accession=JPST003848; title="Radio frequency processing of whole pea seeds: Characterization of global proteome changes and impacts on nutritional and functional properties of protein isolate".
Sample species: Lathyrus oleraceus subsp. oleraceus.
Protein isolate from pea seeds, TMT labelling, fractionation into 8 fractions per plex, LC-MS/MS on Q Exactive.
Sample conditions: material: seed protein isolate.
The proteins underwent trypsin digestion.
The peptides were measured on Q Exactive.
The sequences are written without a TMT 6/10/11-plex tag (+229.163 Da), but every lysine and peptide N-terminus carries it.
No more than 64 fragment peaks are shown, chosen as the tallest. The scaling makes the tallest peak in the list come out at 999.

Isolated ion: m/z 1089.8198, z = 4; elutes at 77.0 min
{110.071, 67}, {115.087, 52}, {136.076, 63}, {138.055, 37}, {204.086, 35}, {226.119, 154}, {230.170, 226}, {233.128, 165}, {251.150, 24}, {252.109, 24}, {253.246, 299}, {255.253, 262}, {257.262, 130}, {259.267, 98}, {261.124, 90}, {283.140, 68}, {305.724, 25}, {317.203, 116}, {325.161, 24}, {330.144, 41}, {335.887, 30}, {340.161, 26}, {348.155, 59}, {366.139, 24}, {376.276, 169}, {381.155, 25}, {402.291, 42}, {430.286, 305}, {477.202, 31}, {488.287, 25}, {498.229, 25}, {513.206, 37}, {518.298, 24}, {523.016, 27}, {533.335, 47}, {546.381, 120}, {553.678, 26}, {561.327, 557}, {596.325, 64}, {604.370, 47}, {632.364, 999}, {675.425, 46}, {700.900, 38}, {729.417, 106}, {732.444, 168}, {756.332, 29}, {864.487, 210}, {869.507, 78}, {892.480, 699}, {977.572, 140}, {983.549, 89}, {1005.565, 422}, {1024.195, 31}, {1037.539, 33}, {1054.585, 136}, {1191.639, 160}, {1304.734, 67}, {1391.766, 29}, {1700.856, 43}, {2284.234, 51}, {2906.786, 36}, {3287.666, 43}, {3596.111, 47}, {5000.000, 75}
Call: SLMAPYLPQGGTGGGGSPYSEGGALYALGLIHANHGEGIK
Match probability: 90%
Lower-ranked matches: none found
Elemental formula: C189[13C]8H305N49[15N]2O58S
Monoisotopic mass: 4355.2414 Da
Bond coverage: 16 of 39
From protein: 26S proteasome non-ATPase regulatory subunit 1 homolog (KIW84_070205, A0A9D4ZTB4)
Location: 435-474
Protein's organism: Pisum sativum
Observed mass: 4355.250 Da
Residues whose order the peaks leave open: P8-L30, G38-I39
Fragment assignments: 376.276 y_1 | 546.381 y_3 | 675.425 y_4 | 732.444 y_5 | 869.507 y_6 | 983.549 y_7 | 1054.585 y_8 | 1191.639 y_9 | 596.325 y_9++ | 1304.734 y_10 | 317.203 b_1 | 430.286 b_2 | 561.327 b_3 | 632.364 b_4 | 729.417 b_5 | 892.480 b_6 | 1005.565 b_7 | 700.900 y_11-NH3++ | 402.291 a_2 | 533.335 a_3 | 604.370 a_4 | 864.487 a_6 | 977.572 a_7 | 226.119 PQ internal | 233.128 PY-CO internal | 251.150 IH internal | 252.109 NH internal | 261.124 PY internal | 283.140 PQG internal | 330.144 SPY-H2O internal | 340.161 PQGG internal | 348.155 SPY internal | 381.155 HGEG internal | 477.202 PYSE internal | 498.229 PQGGTG internal | 110.071 imm H | 136.076 imm Y | 230.170 cleaved tag